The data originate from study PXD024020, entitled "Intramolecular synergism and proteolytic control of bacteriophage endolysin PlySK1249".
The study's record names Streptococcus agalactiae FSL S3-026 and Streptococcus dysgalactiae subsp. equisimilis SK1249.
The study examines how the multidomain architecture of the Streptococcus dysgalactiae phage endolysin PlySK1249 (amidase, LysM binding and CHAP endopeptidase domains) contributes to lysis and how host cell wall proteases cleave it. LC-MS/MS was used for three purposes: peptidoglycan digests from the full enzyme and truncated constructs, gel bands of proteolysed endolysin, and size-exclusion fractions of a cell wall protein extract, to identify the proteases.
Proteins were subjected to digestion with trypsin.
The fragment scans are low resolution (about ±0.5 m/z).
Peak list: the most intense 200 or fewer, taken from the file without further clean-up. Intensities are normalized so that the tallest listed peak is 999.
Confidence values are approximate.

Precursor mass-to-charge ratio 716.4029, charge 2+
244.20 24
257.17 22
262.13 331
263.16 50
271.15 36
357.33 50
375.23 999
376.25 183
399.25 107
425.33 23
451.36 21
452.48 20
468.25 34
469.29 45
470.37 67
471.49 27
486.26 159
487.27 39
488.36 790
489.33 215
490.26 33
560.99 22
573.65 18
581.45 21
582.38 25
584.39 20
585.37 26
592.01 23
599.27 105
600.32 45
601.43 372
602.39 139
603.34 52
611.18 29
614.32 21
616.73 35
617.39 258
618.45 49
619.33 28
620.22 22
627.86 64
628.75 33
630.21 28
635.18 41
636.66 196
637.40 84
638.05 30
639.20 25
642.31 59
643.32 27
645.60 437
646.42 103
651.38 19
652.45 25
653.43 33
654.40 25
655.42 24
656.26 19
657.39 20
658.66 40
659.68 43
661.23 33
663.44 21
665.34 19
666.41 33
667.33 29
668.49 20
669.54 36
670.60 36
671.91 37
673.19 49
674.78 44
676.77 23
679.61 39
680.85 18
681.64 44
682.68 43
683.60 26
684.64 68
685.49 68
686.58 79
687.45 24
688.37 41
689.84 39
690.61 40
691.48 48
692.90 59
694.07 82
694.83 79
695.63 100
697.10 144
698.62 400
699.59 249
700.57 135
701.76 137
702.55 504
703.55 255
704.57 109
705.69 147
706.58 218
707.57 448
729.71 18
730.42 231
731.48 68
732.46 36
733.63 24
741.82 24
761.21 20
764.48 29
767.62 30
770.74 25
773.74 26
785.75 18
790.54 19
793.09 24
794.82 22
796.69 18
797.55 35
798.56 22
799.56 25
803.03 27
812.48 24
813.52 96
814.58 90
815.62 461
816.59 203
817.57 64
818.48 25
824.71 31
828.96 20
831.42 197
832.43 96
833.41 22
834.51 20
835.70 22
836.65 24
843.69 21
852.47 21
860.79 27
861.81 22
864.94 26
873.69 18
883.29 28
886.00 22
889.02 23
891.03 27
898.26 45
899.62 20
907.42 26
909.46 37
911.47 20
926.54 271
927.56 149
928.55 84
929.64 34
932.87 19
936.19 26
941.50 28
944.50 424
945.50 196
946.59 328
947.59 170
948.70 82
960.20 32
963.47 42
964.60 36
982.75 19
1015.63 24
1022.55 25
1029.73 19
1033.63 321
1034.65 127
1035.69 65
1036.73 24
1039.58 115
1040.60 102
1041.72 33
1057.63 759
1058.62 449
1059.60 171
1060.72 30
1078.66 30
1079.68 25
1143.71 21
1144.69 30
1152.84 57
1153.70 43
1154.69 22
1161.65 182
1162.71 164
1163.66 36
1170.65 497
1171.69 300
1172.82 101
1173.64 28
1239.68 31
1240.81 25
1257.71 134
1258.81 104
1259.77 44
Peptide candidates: {"AAQQSMLTLILSR": "99%"}
Modifications: none
Elemental formula: C61H110N18O19S
Theoretical neutral mass: 1430.7915 Da
Explained intensity: 63%
Backbone bonds with an ion: 11 of 12
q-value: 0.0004
Measured neutral mass: 1430.791 Da
Residues whose order the peaks leave open: none
Marked peaks:
244.20,y2-H2O
262.13,y2
271.15,b3
375.23,y3
376.25,y3 isotope
399.25,b4
468.25,b5-H2O
469.29,b5-NH3
470.37,y4-H2O
471.49,y4-H2O isotope
486.26,b5
487.27,b5 isotope
488.36,y4
489.33,y4 isotope
599.27,b6-H2O
601.43,y5
602.39,y5 isotope
617.39,b6
618.45,b6 isotope
645.60,y11++
702.55,y6
703.55,y6 isotope
707.57,precursor-H2O++
730.42,b7
731.48,b7 isotope
797.55,y7-H2O
815.62,y7
816.59,y7 isotope
831.42,b8
832.43,b8 isotope
926.54,b9-H2O
927.56,b9-H2O isotope
944.50,b9
945.50,b9 isotope
946.59,y8
947.59,y8 isotope
1015.63,y9-H2O
1033.63,y9
1034.65,y9 isotope
1039.58,b10-H2O
1057.63,b10
1058.62,b10 isotope
1143.71,y10-H2O
1144.69,y10-NH3
1161.65,y10
1162.71,y10 isotope
1170.65,b11
1171.69,b11 isotope
1239.68,b12-H2O
1240.81,b12-H2O isotope
1257.71,b12
1258.81,b12 isotope